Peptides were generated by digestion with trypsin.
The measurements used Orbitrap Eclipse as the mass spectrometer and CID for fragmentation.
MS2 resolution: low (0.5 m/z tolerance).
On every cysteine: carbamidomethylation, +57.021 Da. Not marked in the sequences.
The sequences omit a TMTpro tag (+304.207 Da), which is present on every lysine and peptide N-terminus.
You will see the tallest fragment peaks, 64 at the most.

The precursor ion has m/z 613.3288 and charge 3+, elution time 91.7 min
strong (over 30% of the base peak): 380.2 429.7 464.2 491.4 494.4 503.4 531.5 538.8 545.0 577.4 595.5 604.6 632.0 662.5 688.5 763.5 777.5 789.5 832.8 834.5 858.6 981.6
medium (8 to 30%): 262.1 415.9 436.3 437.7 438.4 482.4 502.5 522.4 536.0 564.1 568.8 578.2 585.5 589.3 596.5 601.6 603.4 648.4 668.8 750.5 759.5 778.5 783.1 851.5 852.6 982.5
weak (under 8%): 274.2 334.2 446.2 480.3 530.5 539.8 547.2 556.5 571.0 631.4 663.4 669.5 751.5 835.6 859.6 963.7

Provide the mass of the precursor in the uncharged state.
(m/z − 1.00728) × 3 = 1836.965 Da.

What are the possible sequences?
#1 MPDEPITFTDLVR (99%)

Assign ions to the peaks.
ion	m/z
y(2)	274.2
y(4)	502.5
y(5)	603.4
y(6)	750.5
y(7)	851.5
y(9)++	531.5
b(1)	436.3
b(3)	648.4
b(4)	777.5
b(6)++	494.4
b(7)++	545.0
b(9)++	668.8
b(11)++	783.1
b(12)++	832.8
b(4)-H2O	759.5
b(7)-H2O++	536.0
y(6) isotope	751.5
b(4) isotope	778.5
y(7) isotope	852.6

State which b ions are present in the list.
b1, b3, b4, b6, b7, b9, b11 and b12.

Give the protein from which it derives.
Glutamate--tRNA ligase (gltX, A0A5P2DQN6), residues 160 to 172.

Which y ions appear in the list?
y2, y4, y5, y6, y7 and y9.

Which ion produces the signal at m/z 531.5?
Peak at m/z 531.5, assigned y(9)++: the last 9 residues (PITFTDLVR), charge 2+.